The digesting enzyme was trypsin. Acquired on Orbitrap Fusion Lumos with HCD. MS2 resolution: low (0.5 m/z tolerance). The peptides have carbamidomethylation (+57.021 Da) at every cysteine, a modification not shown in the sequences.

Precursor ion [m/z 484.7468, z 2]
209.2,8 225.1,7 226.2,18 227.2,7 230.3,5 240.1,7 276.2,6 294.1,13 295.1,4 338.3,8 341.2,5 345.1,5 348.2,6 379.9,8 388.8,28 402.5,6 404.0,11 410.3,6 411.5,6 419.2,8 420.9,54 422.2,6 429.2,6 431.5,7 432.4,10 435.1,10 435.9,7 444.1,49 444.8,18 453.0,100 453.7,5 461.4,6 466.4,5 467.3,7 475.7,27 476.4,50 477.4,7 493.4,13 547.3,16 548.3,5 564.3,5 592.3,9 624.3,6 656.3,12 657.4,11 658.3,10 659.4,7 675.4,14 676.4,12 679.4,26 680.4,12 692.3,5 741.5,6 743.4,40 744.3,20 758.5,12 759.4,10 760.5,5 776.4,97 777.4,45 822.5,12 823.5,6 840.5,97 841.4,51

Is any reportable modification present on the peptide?
Yes, the peptide carries oxidation on M7.

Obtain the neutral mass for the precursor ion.
Neutral mass: 967.479 Da; formula: (m/z − 1.00728) × 2.

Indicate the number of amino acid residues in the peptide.
Its length is 8 residues.

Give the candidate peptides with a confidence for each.
KPSYAQM(+15.99)K
Conf.: secure

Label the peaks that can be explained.
209.2 b2-NH3+
226.2 b2+
276.2 y2-H2O+
294.1 y2+
420.9 y7++
422.2 y3+
475.7 precursor-H2O++
493.4 y4+
547.3 b5+
548.3 b5+ 13C
656.3 y5+
675.4 b6+
743.4 y6+
744.3 y6+ 13C
822.5 b7+
840.5 y7+
841.4 y7+ 13C

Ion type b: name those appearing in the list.
b2, b5, b6 and b7.

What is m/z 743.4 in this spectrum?
The peak at m/z 743.4 comes from y6+, that is, the last 6 residues (SYAQMK), charge 1+.